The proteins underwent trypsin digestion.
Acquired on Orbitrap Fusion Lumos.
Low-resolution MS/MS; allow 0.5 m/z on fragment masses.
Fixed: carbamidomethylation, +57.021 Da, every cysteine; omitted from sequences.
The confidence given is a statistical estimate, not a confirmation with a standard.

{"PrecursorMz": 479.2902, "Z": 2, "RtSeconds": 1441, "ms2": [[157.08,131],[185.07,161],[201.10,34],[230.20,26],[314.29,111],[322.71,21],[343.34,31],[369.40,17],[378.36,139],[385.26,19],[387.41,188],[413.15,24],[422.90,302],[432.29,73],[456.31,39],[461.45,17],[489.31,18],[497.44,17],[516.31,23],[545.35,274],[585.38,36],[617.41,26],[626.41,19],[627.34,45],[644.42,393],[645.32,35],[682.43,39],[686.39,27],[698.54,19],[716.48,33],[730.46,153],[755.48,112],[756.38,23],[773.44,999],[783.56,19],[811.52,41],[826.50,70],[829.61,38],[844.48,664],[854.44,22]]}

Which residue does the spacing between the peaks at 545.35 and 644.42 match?
The observed gap, 99.07, agrees with the residue mass of valine (V), 99.07.

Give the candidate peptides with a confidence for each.
LAEVLREK
Certainty: 0.99

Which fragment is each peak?
432.29	y3
545.35	y4
644.42	y5
322.71	y5²⁺
773.44	y6
387.41	y6²⁺
844.48	y7
422.90	y7²⁺
185.07	b2
314.29	b3
413.15	b4
682.43	b6
811.52	b7
626.41	y5-H2O
627.34	y5-NH3
755.48	y6-H2O
378.36	y6-H2O²⁺
826.50	y7-H2O
157.08	a2
645.32	y5 isotope